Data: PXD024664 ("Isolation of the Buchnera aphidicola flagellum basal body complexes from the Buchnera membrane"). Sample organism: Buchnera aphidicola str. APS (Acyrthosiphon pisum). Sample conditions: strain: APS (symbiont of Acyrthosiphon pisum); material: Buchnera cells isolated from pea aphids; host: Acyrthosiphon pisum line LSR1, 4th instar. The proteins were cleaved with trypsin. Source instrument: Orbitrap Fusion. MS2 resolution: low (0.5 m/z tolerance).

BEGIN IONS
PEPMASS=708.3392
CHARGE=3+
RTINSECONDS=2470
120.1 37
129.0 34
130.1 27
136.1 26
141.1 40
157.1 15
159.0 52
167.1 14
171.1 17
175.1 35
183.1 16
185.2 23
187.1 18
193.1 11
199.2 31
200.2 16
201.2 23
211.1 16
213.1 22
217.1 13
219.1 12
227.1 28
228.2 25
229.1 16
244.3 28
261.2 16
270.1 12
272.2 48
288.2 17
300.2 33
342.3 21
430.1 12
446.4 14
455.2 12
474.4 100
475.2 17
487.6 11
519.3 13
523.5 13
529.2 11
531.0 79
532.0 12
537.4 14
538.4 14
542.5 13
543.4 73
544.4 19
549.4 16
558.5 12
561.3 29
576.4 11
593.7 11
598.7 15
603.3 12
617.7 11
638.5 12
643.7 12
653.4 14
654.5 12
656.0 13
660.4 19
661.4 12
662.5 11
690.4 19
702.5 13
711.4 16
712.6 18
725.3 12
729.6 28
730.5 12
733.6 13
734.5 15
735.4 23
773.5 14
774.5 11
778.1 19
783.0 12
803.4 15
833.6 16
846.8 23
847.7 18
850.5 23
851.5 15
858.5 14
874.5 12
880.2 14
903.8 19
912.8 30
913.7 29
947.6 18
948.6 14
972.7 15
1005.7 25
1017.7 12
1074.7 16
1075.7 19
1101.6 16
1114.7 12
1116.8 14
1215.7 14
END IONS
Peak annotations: 175.1 -> y1, 288.2 -> y2, 446.4 -> y4, 543.4 -> y5, 858.5 -> y7, 972.7 -> y8, 1101.6 -> y9, 1215.7 -> y10, 803.4 -> y13^2+, 912.8 -> y15^2+, 1005.7 -> y16^2+, 300.2 -> b2, 576.4 -> b9^2+, 157.1 -> y1-H2O, 711.4 -> y6-H2O, 272.2 -> a2, 702.5 -> p-H2O^3+, 120.1 -> immonium F, 159.0 -> immonium W, 544.4 -> y5 iso1
Possible peptides: {"IWMSFDKNENEWPTGIR": 0.99}
Modifications: none | Precursor mass error: +0.7 ppm | Explained intensity: 25% | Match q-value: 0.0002 | Neutral mass: 2121.996 Da | Order not shown by the fragments: M3-S4, F5-K7, E11-W12, T14-G15